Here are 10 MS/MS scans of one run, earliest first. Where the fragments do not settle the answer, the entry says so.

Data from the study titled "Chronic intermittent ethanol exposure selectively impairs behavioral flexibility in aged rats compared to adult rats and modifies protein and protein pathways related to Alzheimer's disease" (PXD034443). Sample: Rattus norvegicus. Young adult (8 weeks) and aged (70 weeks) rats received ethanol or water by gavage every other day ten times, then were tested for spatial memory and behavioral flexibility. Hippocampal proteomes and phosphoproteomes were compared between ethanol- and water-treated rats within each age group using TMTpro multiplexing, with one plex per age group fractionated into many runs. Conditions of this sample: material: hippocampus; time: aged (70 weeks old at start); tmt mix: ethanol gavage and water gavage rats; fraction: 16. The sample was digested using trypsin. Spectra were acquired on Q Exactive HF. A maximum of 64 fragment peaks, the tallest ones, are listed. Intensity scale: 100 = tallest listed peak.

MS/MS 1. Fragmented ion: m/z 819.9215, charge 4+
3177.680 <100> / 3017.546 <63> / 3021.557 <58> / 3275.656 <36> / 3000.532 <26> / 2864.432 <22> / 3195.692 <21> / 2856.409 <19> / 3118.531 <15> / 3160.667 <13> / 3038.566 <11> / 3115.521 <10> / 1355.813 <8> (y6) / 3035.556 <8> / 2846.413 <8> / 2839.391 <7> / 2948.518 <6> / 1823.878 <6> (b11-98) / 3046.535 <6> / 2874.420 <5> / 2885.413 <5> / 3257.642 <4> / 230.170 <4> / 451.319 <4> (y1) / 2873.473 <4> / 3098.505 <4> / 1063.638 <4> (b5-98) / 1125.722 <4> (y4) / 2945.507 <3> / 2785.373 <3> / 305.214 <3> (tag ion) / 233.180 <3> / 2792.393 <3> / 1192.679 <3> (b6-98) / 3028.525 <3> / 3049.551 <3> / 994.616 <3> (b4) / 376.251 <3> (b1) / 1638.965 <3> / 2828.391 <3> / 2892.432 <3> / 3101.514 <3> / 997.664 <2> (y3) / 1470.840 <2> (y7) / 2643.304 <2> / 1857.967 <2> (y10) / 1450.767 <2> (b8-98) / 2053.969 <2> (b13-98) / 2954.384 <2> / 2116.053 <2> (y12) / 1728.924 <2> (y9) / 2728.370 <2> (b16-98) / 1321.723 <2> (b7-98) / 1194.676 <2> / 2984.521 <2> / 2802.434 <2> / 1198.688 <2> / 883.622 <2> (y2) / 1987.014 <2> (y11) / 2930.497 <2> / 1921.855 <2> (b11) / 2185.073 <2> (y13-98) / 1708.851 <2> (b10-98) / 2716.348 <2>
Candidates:
1. (+304.21)-AGK(+304.21)ES(+79.97)EEEEEDTEQNK(+304.21)K(+304.21) | 90%

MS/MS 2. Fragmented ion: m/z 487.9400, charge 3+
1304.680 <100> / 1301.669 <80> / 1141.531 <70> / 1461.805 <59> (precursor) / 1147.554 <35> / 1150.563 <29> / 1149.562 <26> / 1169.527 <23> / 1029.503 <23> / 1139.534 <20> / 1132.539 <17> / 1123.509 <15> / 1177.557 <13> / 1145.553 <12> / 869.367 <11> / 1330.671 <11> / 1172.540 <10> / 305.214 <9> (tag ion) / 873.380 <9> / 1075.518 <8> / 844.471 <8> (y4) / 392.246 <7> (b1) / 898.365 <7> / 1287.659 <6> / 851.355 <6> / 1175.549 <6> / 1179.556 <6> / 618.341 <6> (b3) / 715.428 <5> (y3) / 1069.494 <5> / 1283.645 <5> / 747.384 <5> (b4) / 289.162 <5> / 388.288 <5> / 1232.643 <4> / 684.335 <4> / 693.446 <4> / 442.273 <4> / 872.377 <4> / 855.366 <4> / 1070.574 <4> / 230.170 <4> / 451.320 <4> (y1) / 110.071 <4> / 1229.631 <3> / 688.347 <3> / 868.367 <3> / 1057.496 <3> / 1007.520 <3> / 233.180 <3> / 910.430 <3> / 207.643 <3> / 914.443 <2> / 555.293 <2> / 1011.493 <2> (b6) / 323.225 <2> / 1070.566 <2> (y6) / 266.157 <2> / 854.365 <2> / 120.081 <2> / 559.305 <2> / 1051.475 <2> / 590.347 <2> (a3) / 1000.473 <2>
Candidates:
1. (+304.21)-SPEELEK(+304.21), carrying a sodium ion in place of a proton (+21.982 Da) at an undetermined site | 30%
2. (+304.21)-SPEEIEK(+304.21) with a sodium ion in place of a proton (+21.982 Da) (unlocalised) | 5%

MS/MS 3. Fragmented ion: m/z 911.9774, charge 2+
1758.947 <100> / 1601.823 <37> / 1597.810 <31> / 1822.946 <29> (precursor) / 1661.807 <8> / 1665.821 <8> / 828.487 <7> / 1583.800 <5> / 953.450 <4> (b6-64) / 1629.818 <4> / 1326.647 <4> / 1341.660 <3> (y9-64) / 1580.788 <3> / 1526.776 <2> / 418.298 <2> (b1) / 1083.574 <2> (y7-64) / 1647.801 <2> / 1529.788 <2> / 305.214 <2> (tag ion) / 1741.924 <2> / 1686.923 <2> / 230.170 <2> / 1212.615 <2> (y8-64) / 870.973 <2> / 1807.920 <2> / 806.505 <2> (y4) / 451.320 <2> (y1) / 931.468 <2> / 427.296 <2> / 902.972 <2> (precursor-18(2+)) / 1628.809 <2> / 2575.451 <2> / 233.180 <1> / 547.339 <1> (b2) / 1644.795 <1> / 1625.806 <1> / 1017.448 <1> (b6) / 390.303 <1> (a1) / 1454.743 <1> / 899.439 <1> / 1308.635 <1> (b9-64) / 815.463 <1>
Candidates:
1. (+304.21)-IEEGM(+15.99)DQINK(+304.21) and a sodium ion in place of a proton (+21.982 Da), position not fixed by the fragments | 40%

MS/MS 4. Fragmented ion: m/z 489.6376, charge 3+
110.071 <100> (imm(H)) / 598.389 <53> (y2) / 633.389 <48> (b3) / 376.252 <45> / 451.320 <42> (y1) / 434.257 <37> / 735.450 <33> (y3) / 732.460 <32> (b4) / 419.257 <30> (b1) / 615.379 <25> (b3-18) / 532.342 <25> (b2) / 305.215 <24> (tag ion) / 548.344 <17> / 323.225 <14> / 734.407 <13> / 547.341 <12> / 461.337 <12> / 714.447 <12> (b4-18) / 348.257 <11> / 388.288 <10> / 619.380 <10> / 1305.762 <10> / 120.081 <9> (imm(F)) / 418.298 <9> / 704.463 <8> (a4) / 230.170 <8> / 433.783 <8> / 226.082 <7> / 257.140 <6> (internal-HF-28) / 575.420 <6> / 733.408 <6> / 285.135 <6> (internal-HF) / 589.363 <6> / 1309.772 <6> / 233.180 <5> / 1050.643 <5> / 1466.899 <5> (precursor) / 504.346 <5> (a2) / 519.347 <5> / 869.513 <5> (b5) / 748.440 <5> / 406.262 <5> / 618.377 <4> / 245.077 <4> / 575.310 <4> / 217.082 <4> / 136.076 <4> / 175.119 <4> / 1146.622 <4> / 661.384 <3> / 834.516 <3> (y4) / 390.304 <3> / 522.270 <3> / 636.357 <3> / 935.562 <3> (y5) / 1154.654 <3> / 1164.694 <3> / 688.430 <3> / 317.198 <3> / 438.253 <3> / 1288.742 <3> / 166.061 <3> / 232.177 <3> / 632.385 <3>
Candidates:
1. (+304.21)-NITVHFK(+304.21) | 99%

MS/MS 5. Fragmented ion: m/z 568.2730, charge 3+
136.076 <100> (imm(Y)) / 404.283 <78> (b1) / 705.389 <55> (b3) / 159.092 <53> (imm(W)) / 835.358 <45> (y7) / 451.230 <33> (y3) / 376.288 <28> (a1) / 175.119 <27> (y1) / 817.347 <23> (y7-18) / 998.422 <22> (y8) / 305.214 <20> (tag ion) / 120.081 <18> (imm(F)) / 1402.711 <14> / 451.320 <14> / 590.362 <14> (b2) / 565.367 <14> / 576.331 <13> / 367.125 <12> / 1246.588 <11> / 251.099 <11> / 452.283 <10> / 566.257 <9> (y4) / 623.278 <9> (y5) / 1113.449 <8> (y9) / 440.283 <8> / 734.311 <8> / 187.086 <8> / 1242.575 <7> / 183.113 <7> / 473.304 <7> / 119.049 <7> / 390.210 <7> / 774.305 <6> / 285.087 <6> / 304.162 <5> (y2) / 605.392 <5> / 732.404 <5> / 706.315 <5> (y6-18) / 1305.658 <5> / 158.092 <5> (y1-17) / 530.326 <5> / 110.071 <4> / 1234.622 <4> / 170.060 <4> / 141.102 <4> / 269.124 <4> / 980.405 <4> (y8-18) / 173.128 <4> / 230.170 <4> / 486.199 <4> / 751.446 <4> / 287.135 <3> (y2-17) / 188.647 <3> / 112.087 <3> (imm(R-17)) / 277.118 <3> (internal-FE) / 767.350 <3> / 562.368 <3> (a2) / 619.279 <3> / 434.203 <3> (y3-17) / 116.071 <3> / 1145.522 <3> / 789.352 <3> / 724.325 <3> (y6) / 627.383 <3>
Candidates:
1. (+304.21)-VWDYE(-18.01)TGDFER | 55%
2. (+304.21)-VWDYET(-18.01)GDFER | 35%

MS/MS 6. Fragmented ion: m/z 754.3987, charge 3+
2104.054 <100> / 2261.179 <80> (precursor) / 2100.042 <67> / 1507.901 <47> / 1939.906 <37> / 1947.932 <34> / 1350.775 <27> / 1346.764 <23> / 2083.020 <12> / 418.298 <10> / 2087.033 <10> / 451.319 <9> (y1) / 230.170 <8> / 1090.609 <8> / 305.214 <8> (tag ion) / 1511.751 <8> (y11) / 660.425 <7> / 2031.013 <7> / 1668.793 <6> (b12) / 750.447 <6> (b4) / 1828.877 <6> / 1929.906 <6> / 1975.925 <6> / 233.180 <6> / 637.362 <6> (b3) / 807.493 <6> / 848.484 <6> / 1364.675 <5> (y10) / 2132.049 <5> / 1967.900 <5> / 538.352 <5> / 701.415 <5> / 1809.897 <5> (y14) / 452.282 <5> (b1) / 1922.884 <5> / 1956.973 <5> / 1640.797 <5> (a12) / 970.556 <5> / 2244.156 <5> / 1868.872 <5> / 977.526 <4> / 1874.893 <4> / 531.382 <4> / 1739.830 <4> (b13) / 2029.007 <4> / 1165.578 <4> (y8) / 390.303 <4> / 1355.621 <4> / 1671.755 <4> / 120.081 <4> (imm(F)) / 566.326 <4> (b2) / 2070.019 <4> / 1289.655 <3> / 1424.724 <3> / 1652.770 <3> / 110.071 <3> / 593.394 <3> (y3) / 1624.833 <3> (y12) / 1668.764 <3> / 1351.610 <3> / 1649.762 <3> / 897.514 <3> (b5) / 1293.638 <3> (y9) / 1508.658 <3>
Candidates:
1. (+304.21)-FNALFAQGNYSEAAK(+304.21) with a sodium ion in place of a proton (+21.982 Da) (unlocalised) | 40%

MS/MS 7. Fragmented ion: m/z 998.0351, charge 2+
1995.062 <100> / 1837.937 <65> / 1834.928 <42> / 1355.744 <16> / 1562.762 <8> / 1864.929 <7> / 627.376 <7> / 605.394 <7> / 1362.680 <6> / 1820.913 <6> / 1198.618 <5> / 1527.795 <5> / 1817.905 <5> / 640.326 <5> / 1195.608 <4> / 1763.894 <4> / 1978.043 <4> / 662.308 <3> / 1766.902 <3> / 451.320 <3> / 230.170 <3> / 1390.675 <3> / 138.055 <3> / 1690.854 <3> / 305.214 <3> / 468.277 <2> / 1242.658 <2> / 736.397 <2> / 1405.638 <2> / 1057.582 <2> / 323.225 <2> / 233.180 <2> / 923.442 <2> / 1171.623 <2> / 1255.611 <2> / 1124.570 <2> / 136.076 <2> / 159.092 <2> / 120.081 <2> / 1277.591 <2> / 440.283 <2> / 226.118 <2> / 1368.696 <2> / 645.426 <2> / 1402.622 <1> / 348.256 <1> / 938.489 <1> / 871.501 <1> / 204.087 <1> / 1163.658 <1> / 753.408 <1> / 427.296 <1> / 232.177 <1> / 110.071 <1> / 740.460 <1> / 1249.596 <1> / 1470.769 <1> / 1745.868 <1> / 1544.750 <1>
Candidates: no peptide assigned

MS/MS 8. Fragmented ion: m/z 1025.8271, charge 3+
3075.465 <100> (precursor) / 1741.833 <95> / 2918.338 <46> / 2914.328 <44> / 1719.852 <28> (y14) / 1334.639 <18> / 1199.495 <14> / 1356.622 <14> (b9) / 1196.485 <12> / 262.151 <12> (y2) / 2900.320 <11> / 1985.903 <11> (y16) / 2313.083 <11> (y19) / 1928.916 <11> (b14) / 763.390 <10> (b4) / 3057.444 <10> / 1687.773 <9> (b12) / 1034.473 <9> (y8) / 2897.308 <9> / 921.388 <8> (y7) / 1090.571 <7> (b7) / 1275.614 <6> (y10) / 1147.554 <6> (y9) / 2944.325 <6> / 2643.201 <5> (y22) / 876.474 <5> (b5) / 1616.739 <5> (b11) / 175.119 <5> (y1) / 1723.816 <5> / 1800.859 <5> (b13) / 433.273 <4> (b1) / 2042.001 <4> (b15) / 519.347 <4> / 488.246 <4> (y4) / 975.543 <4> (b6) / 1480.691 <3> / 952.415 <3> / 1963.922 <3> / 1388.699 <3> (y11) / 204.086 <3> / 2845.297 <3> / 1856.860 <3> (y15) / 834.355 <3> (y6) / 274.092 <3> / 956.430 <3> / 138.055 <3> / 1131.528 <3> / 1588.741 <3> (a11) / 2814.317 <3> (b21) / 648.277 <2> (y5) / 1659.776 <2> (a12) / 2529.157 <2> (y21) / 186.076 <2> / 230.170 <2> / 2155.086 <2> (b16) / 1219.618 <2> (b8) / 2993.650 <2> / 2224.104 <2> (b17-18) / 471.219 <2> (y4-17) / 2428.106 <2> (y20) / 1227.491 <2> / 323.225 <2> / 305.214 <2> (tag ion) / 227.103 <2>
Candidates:
1. (+304.21)-QNTDIVDEDPYAIQIISWC(+57.02)PESR and a sodium ion in place of a proton (+21.982 Da), position not fixed by the fragments | 90%

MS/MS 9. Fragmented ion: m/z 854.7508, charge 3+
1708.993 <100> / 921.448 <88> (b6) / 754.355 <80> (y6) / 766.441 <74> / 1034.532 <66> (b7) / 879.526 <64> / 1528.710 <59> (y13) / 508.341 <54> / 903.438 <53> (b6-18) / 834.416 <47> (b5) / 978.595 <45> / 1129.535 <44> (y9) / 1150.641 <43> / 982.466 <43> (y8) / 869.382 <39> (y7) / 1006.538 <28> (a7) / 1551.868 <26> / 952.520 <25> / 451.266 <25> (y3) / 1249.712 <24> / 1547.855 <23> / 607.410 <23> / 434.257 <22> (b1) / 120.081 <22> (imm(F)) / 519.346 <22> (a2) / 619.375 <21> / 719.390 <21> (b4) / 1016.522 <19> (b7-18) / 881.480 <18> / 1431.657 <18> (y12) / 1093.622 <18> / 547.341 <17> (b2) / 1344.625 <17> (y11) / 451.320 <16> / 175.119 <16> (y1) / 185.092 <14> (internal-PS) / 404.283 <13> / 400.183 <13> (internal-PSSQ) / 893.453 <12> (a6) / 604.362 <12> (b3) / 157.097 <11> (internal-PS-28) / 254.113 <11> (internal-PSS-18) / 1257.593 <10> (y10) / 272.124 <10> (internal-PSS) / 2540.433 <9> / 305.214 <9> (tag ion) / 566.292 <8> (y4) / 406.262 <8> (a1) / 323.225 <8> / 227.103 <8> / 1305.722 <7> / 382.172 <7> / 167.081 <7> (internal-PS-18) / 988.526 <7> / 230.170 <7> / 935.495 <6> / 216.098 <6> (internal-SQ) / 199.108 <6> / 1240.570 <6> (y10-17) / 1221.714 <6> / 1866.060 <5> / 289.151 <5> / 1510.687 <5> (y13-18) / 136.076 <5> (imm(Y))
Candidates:
1. (+304.21)-ELGDDSLPSSQFLDGMN(+0.98)YLR | 98%

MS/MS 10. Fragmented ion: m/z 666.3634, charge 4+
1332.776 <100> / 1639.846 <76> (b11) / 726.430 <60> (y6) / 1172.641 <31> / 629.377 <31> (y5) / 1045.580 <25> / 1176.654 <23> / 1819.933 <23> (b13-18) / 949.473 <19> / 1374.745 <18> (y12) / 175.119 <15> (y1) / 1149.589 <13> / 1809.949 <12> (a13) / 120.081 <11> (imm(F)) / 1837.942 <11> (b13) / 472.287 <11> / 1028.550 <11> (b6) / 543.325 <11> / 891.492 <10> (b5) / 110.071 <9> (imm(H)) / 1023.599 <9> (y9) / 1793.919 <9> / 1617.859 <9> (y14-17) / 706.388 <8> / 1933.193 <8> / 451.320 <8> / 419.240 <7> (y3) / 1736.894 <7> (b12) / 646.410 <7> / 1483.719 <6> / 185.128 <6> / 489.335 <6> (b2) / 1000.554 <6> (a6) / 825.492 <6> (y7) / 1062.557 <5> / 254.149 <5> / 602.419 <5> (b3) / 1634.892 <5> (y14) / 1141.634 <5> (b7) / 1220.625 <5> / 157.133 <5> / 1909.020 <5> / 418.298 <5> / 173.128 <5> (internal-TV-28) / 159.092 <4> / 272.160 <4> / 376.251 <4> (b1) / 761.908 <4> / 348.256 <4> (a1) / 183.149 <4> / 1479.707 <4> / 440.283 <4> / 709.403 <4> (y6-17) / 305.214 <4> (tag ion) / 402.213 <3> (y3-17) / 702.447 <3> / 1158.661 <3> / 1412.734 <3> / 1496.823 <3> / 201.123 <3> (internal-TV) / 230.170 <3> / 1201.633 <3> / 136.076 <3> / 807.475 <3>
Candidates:
1. (+304.21)-ALLC(+57.02)EHLFTLDPTVPPLPFR and a sodium ion in place of a proton (+21.982 Da), position not fixed by the fragments | 90%